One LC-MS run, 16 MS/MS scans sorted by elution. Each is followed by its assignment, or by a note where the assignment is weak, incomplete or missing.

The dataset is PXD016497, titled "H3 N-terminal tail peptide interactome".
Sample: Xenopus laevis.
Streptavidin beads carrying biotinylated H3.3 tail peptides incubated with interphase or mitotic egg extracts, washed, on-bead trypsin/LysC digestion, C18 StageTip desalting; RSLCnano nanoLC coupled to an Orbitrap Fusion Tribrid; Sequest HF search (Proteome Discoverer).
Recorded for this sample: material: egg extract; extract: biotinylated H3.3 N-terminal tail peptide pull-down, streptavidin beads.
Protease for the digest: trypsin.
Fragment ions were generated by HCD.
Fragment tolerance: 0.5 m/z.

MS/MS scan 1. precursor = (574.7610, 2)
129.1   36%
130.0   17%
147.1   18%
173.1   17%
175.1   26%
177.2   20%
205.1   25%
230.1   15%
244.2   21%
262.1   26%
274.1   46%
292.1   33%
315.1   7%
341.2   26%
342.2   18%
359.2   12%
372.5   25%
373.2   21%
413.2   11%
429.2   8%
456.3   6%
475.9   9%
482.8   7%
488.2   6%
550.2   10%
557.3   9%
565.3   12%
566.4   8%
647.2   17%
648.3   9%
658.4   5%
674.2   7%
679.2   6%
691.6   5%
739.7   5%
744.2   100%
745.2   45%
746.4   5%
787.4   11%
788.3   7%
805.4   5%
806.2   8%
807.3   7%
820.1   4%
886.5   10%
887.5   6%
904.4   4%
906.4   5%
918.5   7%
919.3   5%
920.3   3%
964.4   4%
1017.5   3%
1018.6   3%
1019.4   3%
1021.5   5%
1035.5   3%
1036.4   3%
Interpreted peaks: 175.1 is y1 | 262.1 is y2 | 413.2 is y3 | 550.2 is y4 | 647.2 is y5 | 744.2 is y6 | 373.2 is y6++ | 429.2 is y7++ | 205.1 is b2 | 292.1 is b3 | 244.2 is y2-H2O | 315.1 is y5-H2O++ | 274.1 is b3-H2O | 177.2 is a2 | 648.3 is y5 isotope | 745.2 is y6 isotope
Peptide call: GFSLPPHC[Trioxidation]SR [0.90]

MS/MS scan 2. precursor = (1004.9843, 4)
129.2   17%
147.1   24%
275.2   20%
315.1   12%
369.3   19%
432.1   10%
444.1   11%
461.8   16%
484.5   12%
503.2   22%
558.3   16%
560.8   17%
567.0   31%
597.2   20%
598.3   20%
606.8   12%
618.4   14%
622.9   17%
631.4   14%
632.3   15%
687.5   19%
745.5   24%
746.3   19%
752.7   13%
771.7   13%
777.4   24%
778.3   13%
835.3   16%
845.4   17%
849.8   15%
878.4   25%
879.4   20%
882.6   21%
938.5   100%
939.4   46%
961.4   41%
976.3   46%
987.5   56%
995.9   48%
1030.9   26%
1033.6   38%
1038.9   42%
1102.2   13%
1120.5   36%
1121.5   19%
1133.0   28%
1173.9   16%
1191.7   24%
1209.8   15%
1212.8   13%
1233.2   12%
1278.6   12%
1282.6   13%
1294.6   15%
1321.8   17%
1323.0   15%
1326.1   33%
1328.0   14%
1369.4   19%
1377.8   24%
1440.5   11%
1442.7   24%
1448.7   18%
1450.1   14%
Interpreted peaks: 147.1 is y1 | 275.2 is y2 | 503.2 is y4 | 618.4 is y5 | 845.4 is y7 | 1033.6 is y9 | 1120.5 is y10 | 560.8 is y10++ | 1191.7 is y11 | 1278.6 is y12 | 1321.8 is y25++ | 1442.7 is y27++ | 777.4 is b6 | 567.0 is b9++ | 631.4 is b10++ | 745.5 is b12++ | 1038.9 is b17++ | 1282.6 is b22++ | 1326.1 is b23++ | 1448.7 is b26++ | 961.4 is b16++ or y19-H2O++ | 1369.4 is y26-H2O++ or b24++ | 778.3 is b6 isotope | 1121.5 is y10 isotope
Peptide call: ESREQFQQVELDSN[Deamidated]QTRPSTTTSSSASSTNIDDLKK picked at isotope +1 [0.40] or ESREQFQQVELDSNQTRPSTTTSSSASSTNIDDLKK picked at isotope +2 [0.20] or ESREQ[Deamidated]FQQVELDSNQTRPSTTTSSSASSTNIDDLKK picked at isotope +1 [0.15] or ESREQFQQVELDSNQ[Deamidated]TRPSTTTSSSASSTNIDDLKK picked at isotope +1 [0.10]

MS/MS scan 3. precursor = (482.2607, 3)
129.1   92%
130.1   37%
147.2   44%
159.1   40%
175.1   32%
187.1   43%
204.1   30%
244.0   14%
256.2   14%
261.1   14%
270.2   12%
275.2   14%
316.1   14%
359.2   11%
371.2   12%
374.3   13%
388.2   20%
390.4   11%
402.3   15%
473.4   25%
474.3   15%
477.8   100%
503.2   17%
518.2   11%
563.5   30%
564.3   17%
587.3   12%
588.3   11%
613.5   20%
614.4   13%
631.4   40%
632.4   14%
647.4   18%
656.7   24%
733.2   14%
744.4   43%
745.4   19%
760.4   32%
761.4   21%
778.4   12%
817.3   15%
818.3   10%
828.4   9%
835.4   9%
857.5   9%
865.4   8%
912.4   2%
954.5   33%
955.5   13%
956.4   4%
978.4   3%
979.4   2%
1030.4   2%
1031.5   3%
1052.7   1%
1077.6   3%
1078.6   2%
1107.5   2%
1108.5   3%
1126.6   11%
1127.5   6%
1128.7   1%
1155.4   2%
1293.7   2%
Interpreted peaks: 175.1 is y1 | 388.2 is y3 | 503.2 is y4 | 631.4 is y5 | 316.1 is y5++ | 744.4 is y6 | 857.5 is y7 | 954.5 is y8 | 477.8 is y8++ | 1126.6 is y10 | 613.5 is y11++ | 656.7 is y12++ | 587.3 is b6 | 256.2 is y2-H2O | 371.2 is y3-NH3 | 1108.5 is y10-H2O | 632.4 is y5 isotope | 745.4 is y6 isotope | 955.5 is y8 isotope | 1127.5 is y10 isotope
Peptide call: MSVGDPILKDNVR picked at isotope +1 [0.99]

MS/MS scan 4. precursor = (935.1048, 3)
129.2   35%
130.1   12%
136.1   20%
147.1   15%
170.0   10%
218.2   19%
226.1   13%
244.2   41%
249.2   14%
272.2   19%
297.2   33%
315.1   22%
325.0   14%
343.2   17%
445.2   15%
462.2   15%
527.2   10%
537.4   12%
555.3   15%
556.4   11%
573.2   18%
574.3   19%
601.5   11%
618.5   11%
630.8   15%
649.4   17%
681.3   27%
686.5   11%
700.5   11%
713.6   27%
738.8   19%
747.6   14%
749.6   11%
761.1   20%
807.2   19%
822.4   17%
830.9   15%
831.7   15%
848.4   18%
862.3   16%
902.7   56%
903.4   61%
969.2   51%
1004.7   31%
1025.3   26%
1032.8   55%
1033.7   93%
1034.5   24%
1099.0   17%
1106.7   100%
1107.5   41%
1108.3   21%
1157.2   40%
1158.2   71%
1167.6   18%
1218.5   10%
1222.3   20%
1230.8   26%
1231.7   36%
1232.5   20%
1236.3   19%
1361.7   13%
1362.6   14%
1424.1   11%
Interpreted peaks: 272.2 is y2 | 527.2 is y9++ | 1167.6 is y10 | 1361.7 is y12 | 681.3 is y12++ | 969.2 is y18++ | 1004.7 is y19++ | 1032.8 is y20++ | 1106.7 is y21++ | 1157.2 is y22++ | 1230.8 is y23++ | 244.2 is b3 | 343.2 is b4 | 226.1 is b3-H2O | 573.2 is b6-H2O | 315.1 is a4 | 462.2 is a5 or b10++ | 848.4 is b9-H2O or y7-NH3 | 136.1 is immonium Y
Peptide call: EGGVFTFGAGGYGQLGHNSTNHEVNPR picked at isotope +1 [0.90]

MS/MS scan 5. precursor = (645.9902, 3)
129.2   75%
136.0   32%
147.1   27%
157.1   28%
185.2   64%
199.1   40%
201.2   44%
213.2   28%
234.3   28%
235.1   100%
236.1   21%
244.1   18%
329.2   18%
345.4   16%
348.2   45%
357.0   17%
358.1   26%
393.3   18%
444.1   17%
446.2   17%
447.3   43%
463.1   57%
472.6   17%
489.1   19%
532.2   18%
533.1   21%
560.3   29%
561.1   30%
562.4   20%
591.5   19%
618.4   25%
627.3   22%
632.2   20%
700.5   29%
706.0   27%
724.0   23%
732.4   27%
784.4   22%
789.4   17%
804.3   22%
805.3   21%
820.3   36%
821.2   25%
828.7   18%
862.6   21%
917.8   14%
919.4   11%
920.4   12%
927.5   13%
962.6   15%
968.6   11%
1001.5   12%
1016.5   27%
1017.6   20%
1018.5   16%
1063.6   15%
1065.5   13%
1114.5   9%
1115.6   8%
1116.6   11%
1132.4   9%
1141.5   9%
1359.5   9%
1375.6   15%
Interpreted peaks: 235.1 is y2 | 463.1 is y4 | 820.3 is y7 | 919.4 is y8 | 1375.6 is y12 | 213.2 is b2 | 447.3 is b4 | 560.3 is b5 | 329.2 is b6++ | 444.1 is b8++ | 1016.5 is b9 | 1115.6 is b10 | 185.2 is a2 | 1017.6 is b9 isotope
Peptide call: VLPHIPETEVNDKPMSE picked at isotope +1 [0.99]

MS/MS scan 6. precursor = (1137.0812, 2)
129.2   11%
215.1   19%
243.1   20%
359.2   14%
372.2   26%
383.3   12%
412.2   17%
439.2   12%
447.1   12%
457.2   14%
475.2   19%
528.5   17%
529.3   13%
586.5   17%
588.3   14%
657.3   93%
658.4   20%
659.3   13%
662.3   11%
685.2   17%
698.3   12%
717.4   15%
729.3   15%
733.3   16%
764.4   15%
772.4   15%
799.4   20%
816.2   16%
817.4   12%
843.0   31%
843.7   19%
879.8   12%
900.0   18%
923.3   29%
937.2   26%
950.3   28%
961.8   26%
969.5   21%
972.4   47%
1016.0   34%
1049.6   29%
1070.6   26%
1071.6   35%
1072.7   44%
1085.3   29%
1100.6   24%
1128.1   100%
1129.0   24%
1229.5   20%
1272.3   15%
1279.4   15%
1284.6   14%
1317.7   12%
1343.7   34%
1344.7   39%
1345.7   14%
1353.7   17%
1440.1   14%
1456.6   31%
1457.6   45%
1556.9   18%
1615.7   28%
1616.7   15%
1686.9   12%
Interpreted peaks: 372.2 is y4 | 528.5 is y5 | 657.3 is y6 | 772.4 is y7 | 972.4 is y9 | 1100.6 is y10 | 1229.5 is y11 | 1343.7 is y12 | 1456.6 is y13 | 843.0 is y15++ | 1016.0 is y18++ | 243.1 is b2 | 475.2 is b4 | 588.3 is b5 | 717.4 is b6 | 816.2 is b7 | 1615.7 is b14 | 457.2 is b4-H2O | 215.1 is a2 | 447.1 is a4 | 658.4 is y6 isotope | 1616.7 is b14 isotope
Peptide call: IEMTLEVLNEKEADERPAGK picked at isotope +1 [0.90] or IEMTLEVLN[Deamidated]EKEADERPAGK [0.10]

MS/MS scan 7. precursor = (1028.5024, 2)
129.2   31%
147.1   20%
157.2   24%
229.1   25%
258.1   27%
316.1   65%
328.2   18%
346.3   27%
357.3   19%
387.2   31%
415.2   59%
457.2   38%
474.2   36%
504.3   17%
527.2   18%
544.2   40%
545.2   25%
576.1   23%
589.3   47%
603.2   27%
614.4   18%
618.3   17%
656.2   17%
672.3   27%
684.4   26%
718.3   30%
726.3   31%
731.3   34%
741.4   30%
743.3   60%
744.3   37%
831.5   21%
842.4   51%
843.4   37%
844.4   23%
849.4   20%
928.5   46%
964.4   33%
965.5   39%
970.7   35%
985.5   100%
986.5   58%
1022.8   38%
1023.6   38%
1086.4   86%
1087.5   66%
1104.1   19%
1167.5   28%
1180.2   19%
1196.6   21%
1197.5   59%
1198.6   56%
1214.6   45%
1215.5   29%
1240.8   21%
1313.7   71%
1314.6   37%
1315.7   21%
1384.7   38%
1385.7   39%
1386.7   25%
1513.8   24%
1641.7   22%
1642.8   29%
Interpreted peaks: 147.1 is y1 | 346.3 is y3 | 474.2 is y4 | 589.3 is y5 | 718.3 is y6 | 831.5 is y7 | 928.5 is y8 | 985.5 is y9 | 1086.4 is y10 | 1214.6 is y11 | 1313.7 is y12 | 1384.7 is y13 | 1641.7 is y15 | 316.1 is b3 | 415.2 is b4 | 544.2 is b5 | 672.3 is b6 | 743.3 is b7 | 842.4 is b8 | 129.2 is y1-H2O | 258.1 is y2-NH3 | 328.2 is y3-H2O | 457.2 is y4-NH3 | 1196.6 is y11-H2O | 527.2 is b5-NH3 | 726.3 is b7-NH3 | 157.2 is a2 | 387.2 is a4 | 744.3 is b7 isotope | 986.5 is y9 isotope | 1087.5 is y10 isotope | 1215.5 is y11 isotope | 1314.6 is y12 isotope | 1385.7 is y13 isotope
Peptide call: SPMVEQAVQTGPLEN[Deamidated]QAQK [0.95] or SPMVEQAVQTGPLENQ[Deamidated]AQK [0.05]

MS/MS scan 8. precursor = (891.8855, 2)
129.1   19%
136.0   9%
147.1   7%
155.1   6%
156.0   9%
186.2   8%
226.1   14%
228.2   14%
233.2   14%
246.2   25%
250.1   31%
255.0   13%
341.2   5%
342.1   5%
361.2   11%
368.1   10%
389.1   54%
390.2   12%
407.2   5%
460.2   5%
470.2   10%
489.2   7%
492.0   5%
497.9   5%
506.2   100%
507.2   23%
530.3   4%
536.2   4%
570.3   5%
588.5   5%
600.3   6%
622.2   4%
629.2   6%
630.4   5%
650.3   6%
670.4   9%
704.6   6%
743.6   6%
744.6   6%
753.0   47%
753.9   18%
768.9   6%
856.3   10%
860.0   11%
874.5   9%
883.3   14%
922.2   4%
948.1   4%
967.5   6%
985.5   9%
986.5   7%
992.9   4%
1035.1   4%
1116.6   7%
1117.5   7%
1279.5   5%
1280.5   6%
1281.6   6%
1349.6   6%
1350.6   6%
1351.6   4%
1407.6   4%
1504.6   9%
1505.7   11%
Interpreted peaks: 156.0 is y1 | 342.1 is y3 | 470.2 is y4 | 670.4 is y6 | 856.3 is y7 | 985.5 is y8 | 1116.6 is y9 | 1279.5 is y10 | 1407.6 is y12 | 1504.6 is y13 | 753.0 is y13++ | 967.5 is y8-H2O | 250.1 is a2 | 883.3 is precursor-NH3++ | 136.0 is immonium Y
Peptide call: NYPGAYMEWAEKEGH picked at isotope +1 [0.99]

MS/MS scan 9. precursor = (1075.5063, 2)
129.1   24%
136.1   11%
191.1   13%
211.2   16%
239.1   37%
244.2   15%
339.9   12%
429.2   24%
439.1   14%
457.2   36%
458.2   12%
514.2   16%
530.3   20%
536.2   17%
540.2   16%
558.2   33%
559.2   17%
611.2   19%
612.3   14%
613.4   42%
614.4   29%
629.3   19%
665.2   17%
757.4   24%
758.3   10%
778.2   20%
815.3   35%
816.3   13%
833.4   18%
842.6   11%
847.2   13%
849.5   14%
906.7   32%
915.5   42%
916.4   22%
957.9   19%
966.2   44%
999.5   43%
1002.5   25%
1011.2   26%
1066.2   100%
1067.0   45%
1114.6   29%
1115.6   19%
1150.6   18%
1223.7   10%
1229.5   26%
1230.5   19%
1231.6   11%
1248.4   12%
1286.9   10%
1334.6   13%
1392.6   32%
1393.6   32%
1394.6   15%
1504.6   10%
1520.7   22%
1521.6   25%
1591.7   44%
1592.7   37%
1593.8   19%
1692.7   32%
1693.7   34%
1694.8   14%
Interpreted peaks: 613.4 is y4 | 815.3 is y6 | 999.5 is y8 | 1114.6 is y9 | 1229.5 is y10 | 1392.6 is y11 | 1520.7 is y12 | 1591.7 is y13 | 1692.7 is y14 | 847.2 is y14++ | 915.5 is y15++ | 966.2 is y16++ | 457.2 is b4 | 558.2 is b5 | 629.3 is b6 | 757.4 is b7 | 1150.6 is b10 | 1334.6 is b12 | 129.1 is y1-H2O | 439.1 is b4-H2O | 540.2 is b5-H2O | 611.2 is b6-H2O | 191.1 is a2 | 429.2 is a4 | 530.3 is a5 | 1066.2 is precursor-H2O++ | 136.1 is immonium Y | 458.2 is b4 isotope | 758.3 is b7 isotope | 816.3 is y6 isotope | 1115.6 is y9 isotope | 1230.5 is y10 isotope | 1521.6 is y12 isotope | 1592.7 is y13 isotope | 1693.7 is y14 isotope
Peptide call: AFTHTAQYDDAISDYFRK picked at isotope +1 [0.99]

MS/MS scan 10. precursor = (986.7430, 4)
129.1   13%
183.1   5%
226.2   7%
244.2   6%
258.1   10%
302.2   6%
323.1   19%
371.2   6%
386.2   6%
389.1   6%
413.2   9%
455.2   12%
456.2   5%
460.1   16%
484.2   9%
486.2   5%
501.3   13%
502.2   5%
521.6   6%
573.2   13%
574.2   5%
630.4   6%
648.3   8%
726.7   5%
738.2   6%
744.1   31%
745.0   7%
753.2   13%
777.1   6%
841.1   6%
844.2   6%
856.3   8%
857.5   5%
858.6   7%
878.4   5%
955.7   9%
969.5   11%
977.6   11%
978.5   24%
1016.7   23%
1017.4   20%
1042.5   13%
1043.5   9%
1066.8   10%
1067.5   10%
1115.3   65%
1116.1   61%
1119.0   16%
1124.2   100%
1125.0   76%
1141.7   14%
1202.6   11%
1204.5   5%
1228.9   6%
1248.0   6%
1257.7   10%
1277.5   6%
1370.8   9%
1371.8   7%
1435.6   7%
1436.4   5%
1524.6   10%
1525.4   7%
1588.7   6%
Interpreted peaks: 501.3 is y4 | 648.3 is y5 | 389.1 is y6++ | 969.5 is y16++ | 1066.8 is y18++ | 1115.3 is y19++ | 744.1 is y19+++ | 1228.9 is y21++ | 1257.7 is y22++ | 1370.8 is y24++ | 1524.6 is y27++ | 1016.7 is y27+++ | 1588.7 is y28++ | 1124.2 is y30+++ | 573.2 is b6 | 1202.6 is b12 | 129.1 is y1-H2O | 258.1 is y2-NH3 | 386.2 is y3-H2O | 630.4 is y5-H2O | 183.1 is b2-H2O | 413.2 is b4-H2O | 878.4 is b9-NH3 | 484.2 is b5-H2O or y4-NH3 | 574.2 is b6 isotope
Peptide call: LSDDAAPPKPPLPEGEVPPPRPPPPDEKDEEFPEQK picked at isotope +2 [0.90]

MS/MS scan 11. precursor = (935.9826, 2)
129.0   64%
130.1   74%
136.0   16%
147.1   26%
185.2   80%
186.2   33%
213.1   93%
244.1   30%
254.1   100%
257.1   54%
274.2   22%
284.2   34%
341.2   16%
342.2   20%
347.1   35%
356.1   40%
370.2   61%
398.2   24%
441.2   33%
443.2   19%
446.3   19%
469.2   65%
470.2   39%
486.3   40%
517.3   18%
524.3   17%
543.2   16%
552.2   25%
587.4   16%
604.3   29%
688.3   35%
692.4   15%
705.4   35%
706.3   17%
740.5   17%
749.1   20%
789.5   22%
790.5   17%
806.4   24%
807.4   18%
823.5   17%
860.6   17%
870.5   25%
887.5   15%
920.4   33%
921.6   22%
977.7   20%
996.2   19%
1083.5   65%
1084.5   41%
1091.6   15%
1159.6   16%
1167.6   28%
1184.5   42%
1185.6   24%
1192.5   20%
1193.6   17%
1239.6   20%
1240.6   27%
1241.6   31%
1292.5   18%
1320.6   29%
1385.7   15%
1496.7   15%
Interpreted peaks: 147.1 is y1 | 347.1 is y3 | 446.3 is y4 | 517.3 is y5 | 604.3 is y6 | 705.4 is y7 | 806.4 is y8 | 920.4 is y9 | 1083.5 is y10 | 1184.5 is y11 | 213.1 is b2 | 284.2 is b3 | 341.2 is b4 | 398.2 is b5 | 469.2 is b6 | 129.0 is y1-H2O | 587.4 is y6-NH3 | 688.3 is y7-NH3 | 1167.6 is y11-NH3 | 1385.7 is y12-NH3 | 870.5 is y17-H2O++ | 185.2 is a2 | 370.2 is a5 | 441.2 is a6 | 1239.6 is a12 | 1496.7 is a15 | 136.0 is immonium Y | 706.3 is y7 isotope | 921.6 is y9 isotope | 1084.5 is y10 isotope | 1185.6 is y11 isotope
Peptide call: IVAGGAW[Dioxidation]TYNTTSAVTVK [0.90]

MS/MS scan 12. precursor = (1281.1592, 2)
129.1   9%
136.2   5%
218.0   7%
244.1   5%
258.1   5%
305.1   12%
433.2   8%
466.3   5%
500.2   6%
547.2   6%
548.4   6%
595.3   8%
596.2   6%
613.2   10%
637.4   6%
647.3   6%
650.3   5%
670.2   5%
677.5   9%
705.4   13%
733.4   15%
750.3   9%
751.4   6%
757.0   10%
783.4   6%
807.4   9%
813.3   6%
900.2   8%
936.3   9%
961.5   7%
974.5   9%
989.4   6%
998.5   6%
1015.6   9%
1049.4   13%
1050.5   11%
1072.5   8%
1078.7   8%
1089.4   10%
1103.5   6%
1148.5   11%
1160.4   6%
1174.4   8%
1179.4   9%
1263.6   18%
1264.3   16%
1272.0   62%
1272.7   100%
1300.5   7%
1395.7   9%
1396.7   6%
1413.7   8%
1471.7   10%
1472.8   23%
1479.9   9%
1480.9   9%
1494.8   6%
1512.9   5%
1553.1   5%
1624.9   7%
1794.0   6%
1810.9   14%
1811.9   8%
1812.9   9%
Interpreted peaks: 218.0 is y2 | 305.1 is y3 | 433.2 is y5 | 547.2 is y6 | 807.4 is y8 | 936.3 is y9 | 1049.4 is y10 | 1148.5 is y11 | 1471.7 is y14 | 1810.9 is y17 | 974.5 is y18++ | 1103.5 is y20++ | 613.2 is b5 | 750.3 is b6 | 961.5 is b8 | 1089.4 is b9 | 650.3 is b11++ | 1624.9 is b14 | 129.1 is y1-H2O | 1794.0 is y17-NH3 | 466.3 is b4-H2O | 595.3 is b5-H2O | 733.4 is b6-NH3 | 1072.5 is b9-NH3 | 1395.7 is b12-NH3 | 1494.8 is b13-NH3 | 1272.0 is precursor-H2O++ | 1050.5 is y10 isotope | 1396.7 is b12-NH3 isotope | 1811.9 is y17 isotope
Peptide call: QLIEEHPNQPLLVLEMENGASAK picked at isotope +1 [0.99]

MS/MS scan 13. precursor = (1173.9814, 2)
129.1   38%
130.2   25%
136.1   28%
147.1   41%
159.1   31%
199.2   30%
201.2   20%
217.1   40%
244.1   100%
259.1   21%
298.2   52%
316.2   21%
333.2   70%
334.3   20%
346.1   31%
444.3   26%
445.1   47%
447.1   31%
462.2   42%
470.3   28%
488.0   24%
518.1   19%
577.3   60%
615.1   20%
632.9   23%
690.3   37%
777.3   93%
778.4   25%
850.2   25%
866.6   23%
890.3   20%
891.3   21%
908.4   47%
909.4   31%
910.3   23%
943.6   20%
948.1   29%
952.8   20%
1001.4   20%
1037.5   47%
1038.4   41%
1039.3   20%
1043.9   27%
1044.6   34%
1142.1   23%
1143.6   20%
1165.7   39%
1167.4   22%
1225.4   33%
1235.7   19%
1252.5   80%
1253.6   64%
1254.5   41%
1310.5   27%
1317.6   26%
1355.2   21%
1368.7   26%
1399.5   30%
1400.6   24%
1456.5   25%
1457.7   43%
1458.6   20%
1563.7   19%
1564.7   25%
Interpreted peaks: 147.1 is y1 | 333.2 is y2 | 462.2 is y3 | 577.3 is y4 | 690.3 is y5 | 777.3 is y6 | 908.4 is y7 | 1037.5 is y8 | 1252.5 is y10 | 1399.5 is y11 | 1456.5 is y12 | 316.2 is b3 | 445.1 is b4 | 891.3 is b8 | 1310.5 is b12 | 129.1 is y1-H2O | 444.3 is y3-H2O | 298.2 is b3-H2O | 778.4 is y6 isotope | 909.4 is y7 isotope | 1253.6 is y10 isotope | 1400.6 is y11 isotope
Peptide call: VSEETN[Deamidated]DDGFSQEMSLDEWK [0.70] or VSEETNDDGFSQ[Deamidated]EMSLDEWK [0.20]

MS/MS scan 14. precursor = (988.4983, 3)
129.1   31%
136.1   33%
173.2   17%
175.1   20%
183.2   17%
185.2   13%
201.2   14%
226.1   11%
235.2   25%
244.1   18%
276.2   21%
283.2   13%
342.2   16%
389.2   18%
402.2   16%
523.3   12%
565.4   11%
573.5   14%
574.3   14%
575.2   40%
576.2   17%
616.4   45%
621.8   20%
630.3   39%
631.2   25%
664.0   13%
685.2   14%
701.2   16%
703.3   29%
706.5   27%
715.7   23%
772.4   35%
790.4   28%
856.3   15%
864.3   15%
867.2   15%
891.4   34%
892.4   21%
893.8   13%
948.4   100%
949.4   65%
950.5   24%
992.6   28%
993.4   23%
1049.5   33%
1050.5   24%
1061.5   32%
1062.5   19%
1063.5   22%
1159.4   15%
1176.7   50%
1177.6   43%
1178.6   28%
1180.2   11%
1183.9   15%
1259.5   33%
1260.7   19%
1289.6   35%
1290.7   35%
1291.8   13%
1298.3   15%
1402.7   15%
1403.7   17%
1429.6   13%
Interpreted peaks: 175.1 is y1 | 276.2 is y2 | 389.2 is y3 | 575.2 is y5 | 703.3 is y6 | 790.4 is y7 | 891.4 is y8 | 948.4 is y9 | 1061.5 is y10 | 1176.7 is y11 | 1289.6 is y12 | 1402.7 is y13 | 235.2 is b2 | 701.2 is b6 | 864.3 is b7 | 1049.5 is b9 | 1259.5 is b11 | 630.3 is b11++ | 893.8 is b16++ | 1159.4 is y11-NH3 | 1429.6 is b13-H2O | 136.1 is immonium Y | 576.2 is y5 isotope | 892.4 is y8 isotope | 949.4 is y9 isotope | 1050.5 is b9 isotope | 1062.5 is y10 isotope | 1177.6 is y11 isotope | 1290.7 is y12 isotope
Peptide call: HPSSYEYQGPISTLLLDLGTSQGEITR picked at isotope +1 [0.99]

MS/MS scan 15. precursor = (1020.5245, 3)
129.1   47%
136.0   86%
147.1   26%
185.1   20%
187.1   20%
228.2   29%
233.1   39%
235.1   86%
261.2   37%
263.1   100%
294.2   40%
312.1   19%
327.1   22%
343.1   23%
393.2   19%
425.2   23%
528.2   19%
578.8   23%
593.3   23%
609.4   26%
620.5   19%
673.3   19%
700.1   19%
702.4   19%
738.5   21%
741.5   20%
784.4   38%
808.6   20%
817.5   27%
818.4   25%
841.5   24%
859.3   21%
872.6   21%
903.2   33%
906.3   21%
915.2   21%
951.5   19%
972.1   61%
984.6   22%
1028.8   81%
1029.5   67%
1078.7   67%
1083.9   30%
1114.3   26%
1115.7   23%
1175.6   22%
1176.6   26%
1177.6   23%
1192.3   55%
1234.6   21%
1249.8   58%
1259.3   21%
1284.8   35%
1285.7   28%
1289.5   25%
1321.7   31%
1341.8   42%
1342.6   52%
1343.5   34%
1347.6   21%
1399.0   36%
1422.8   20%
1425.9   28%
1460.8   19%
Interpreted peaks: 147.1 is y1 | 294.2 is y2 | 393.2 is y3 | 593.3 is y5 | 915.2 is y16++ | 972.1 is y17++ | 1028.8 is y18++ | 1284.8 is y23++ | 1341.8 is y24++ | 263.1 is b2 | 903.2 is b8 | 1115.7 is b10 | 1342.6 is b12 | 1175.6 is b21++ | 129.1 is y1-H2O | 235.1 is a2 | 136.0 is immonium Y
Peptide call: VYLNADNLVLNLQEDSFTRGSDSLVFK picked at isotope +2 [0.85] or VYLNADNLVLN[Deamidated]LQEDSFTRGSDSLVFK picked at isotope +1 [0.05]

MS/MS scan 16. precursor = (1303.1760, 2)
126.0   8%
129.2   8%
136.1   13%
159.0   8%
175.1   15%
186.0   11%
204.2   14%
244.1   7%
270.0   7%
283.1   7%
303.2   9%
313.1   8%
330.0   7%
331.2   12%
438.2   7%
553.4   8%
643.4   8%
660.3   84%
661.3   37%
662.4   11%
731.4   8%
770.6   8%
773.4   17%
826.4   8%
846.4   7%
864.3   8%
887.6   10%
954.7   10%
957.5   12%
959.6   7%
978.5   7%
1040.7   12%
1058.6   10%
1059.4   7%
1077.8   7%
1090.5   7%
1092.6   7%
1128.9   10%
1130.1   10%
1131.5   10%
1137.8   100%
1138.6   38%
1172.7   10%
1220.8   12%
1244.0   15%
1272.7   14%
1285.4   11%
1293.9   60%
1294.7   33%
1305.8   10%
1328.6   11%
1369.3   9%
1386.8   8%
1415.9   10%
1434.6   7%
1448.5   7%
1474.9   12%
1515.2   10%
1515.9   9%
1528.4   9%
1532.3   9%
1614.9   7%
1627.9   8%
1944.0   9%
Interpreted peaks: 175.1 is y1 | 303.2 is y2 | 660.3 is y5 | 773.4 is y6 | 957.5 is y8 | 1058.6 is y9 | 1172.7 is y10 | 1386.8 is y12 | 1627.9 is y14 | 1137.8 is y20++ | 331.2 is b3 | 864.3 is b8 | 1090.5 is b10 | 643.4 is y5-NH3 | 1128.9 is y20-H2O++ | 313.1 is b3-H2O | 731.4 is b7-H2O | 846.4 is b8-H2O | 959.6 is b9-H2O | 1040.7 is y18++ or y9-H2O | 1293.9 is precursor-H2O++ | 661.3 is y5 isotope
Peptide call: ESNPPHSDLLQDVNTALIPFLQR picked at isotope +1 [0.99]